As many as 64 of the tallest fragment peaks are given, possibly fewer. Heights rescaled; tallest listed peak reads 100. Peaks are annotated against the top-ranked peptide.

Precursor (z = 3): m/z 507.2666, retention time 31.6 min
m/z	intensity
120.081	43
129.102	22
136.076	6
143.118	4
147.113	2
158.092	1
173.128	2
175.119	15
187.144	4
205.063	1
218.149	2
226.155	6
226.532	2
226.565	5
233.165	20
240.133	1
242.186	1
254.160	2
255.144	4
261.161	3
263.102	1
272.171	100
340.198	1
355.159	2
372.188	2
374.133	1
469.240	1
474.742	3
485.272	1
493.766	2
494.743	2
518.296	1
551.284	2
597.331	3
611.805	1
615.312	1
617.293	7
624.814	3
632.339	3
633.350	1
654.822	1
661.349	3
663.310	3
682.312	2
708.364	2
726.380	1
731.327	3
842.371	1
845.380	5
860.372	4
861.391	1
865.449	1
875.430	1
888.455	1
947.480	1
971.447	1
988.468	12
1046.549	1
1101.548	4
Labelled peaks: y1 (175.119), y2 (272.171), y5 (663.310), y7 (888.455), b2 (261.161), b4 (518.296), b5 (632.339), b8^2 (493.766), b10^2 (624.814), y1-NH3 (158.092), y2-H2O (254.160), y2-NH3 (255.144), b5-NH3 (615.312), a2 (233.165), int. PK (226.155), int. LK (242.186), int. FD (263.102), int. NPK (340.198), int. KEN (372.188), int. KENP (469.240), int. LKEN (485.272), int. PKEFD (617.293), Imm-F (120.081)
Candidate peptides:
* FLKENPKEFDPR [firm]
Modified residues: none | Calculated mass: 1518.7831 Da | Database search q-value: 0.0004 | From protein: Fructose-1,6-bisphosphate aldolase, class II (Ferpe_0489, H9UAT4) | Protein's organism: Fervidobacterium pennivorans | Observed mass: 1518.778 Da

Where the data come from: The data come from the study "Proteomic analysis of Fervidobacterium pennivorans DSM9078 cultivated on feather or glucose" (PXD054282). Source species: Fervidobacterium pennivorans DSM 9078. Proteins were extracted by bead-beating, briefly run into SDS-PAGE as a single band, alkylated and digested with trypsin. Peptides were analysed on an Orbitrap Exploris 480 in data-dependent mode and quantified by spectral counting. The protein sample was treated with trypsin for digestion. Instrument of acquisition: Orbitrap Exploris 480.